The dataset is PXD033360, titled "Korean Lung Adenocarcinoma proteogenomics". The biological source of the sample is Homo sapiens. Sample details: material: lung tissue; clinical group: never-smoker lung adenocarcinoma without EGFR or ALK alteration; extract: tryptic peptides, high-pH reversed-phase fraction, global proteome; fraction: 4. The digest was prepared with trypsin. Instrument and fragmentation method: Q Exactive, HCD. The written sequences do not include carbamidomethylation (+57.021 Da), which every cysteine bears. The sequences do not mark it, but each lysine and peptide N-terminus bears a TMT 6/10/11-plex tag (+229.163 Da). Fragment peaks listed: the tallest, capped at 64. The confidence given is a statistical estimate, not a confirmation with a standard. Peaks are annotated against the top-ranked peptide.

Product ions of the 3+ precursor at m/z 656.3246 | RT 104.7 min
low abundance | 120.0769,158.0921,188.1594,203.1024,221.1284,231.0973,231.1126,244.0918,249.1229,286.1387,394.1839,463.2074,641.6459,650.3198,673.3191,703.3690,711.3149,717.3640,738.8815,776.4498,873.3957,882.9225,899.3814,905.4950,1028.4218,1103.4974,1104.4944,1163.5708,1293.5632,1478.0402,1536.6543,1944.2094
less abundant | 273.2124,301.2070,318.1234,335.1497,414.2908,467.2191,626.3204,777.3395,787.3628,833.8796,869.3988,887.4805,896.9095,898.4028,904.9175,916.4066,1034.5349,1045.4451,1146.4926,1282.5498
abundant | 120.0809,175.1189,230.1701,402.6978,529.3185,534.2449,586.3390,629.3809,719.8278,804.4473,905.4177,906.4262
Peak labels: 175.1189 y1; 335.1497 y2; 463.2074 y3; 534.2449 y4; 402.6978 y6(2+); 467.2191 y7(2+); 719.8278 y12(2+); 777.3395 y13(2+); 833.8796 y14(2+); 301.2070 b1; 414.2908 b2; 529.3185 b3; 586.3390 b4; 804.4473 b6; 905.4950 b7; 1034.5349 b8; 1163.5708 b9; 717.3640 b11(2+); 158.0921 y1-17; 318.1234 y2-17; 673.3191 y5-17; 787.3628 y6-17; 394.1839 y6-17(2+); 916.4066 y7-17; 1045.4451 y8-17; 1146.4926 y9-17; 1293.5632 y10-17; 711.3149 y12-17(2+); 1536.6543 y13-17; 887.4805 b7-18; 273.2124 a1; 776.4498 a6; 650.3198 precursor-18(3+); 203.1024 int. TE-28; 221.1284 int. FT-28; 231.0973 int. TE; 231.1126 int. FT-18; 244.0918 int. EN; 249.1229 int. FT; 286.1387 int. LDG; 120.0809 imm. F; 230.1701 intact tag
Putative IDs:
1) ALDGAFTEENRAQCR (confident)
PTMs: only the fixed ones
Formula: C78[13C]4H132N25[15N]O28S
Mass error: -0.5 ppm
Explained intensity: 79%
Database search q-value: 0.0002
Organism: Homo sapiens
Neutral mass: 1965.952 Da
Residues whose order the peaks leave open: A5-F6, N10-R11